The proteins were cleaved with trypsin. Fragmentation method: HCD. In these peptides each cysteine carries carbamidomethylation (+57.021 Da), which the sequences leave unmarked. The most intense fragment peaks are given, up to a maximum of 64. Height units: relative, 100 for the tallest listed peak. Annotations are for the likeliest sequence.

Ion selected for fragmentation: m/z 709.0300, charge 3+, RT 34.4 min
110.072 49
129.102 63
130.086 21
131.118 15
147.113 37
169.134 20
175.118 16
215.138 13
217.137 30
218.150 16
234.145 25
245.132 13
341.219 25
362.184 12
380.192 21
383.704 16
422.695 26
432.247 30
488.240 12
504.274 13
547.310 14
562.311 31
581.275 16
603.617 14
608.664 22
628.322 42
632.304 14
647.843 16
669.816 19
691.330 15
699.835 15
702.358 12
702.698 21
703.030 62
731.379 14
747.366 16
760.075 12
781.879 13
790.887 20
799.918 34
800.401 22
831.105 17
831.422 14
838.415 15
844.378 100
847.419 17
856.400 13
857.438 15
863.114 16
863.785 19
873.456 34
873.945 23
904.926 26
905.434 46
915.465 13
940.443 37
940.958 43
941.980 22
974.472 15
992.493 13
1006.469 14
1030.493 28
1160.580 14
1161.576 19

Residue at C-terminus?
Lysine, symbol K.

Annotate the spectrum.
y_1+ +K at 147.113, y_2+ +S at 234.145, y_4+ +PT at 432.247, y_9+ at 915.465, y_13++ at 731.379, y_14++ +H at 799.918, y_15++ +F at 873.456, y_16++ +H at 941.980, y_16+++ at 628.322, b_3+ +EIH at 380.192, b_12++ at 747.366, b_13++ +S at 790.887, b_14++ +L at 847.419, y_1-H2O+ at 129.102, y_1-NH3+ at 130.086, y_8-H2O+ at 800.401, b_3-H2O+ at 362.184, b_13-H2O++ at 781.879, b_14-H2O++ at 838.415, a_2+ at 215.138, precursor-H2O+++ at 703.030, Imm-H at 110.072

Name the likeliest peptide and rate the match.
1. EIHFHVQRYPADSLPTSK | very high